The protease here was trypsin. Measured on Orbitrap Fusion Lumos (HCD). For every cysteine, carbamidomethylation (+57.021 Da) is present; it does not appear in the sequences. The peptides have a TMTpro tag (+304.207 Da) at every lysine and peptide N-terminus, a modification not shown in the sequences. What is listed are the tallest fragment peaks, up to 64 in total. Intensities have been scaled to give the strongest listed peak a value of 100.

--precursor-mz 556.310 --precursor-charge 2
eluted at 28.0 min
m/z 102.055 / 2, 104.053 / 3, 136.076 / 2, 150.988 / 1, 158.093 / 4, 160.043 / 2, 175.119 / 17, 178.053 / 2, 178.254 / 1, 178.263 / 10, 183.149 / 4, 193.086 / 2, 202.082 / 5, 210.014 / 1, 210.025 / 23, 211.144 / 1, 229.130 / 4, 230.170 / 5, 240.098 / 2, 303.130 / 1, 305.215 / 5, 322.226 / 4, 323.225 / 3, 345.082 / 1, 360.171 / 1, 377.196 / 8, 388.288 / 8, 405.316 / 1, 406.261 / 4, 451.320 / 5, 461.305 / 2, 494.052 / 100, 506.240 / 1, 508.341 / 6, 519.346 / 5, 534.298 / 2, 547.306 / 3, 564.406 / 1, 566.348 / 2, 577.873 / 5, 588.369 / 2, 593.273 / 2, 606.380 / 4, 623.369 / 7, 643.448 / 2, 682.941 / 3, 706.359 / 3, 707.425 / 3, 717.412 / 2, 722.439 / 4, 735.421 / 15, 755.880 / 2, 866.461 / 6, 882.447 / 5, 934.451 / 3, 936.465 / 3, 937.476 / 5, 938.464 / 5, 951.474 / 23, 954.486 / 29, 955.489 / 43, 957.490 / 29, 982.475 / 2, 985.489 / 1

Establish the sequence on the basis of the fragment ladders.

The precursor is at m/z 556.310, its charge is 2+, and its neutral mass is 1110.605 Da.

y series (read from the C-terminus; start 19.018, water plus a proton):
y1 175.119: +156.101 = R
y3 377.196: +202.077 = a gap, perhaps A + M, or D + S, or T + T
y4 506.240: +129.044 = E
y5 593.273: +87.033 = S
y6 706.359: +113.086 = L/I
Remaining mass between the last y ion and MH+: 405.25 = T with the terminal +304.21

From a start of one proton (1.007), the b ions read from the N-terminal end:
b1 406.261: +405.254 = T with the terminal +304.21
b2 519.346: +113.085 = L/I
b3 606.380: +87.034 = S
b4 735.421: +129.041 = E
b5 866.461: +131.040 = M
From the last b ion to the whole peptide (MH+, less water): 227.14 = a gap, perhaps A + R, or L/I + N, or Q + V

The complement of y 175.119 lies 71.04 from b 866.461: A

Peptide match TISEMAR; calc. mass 1110.603 Da. Telling L from I takes more than these masses.

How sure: 0.99
Ions assigned: 175.119 is y1, 377.196 is y3, 506.240 is y4, 593.273 is y5, 706.359 is y6, 406.261 is b1, 519.346 is b2, 606.380 is b3, 735.421 is b4, 866.461 is b5, 158.093 is y1-NH3, 229.130 is y2-NH3, 360.171 is y3-NH3, 588.369 is b3-H2O, 717.412 is b4-H2O, 707.425 is a4, 547.306 is prec-H2O++, 102.055 is immonium E, 104.053 is immonium M, 305.215 is whole tag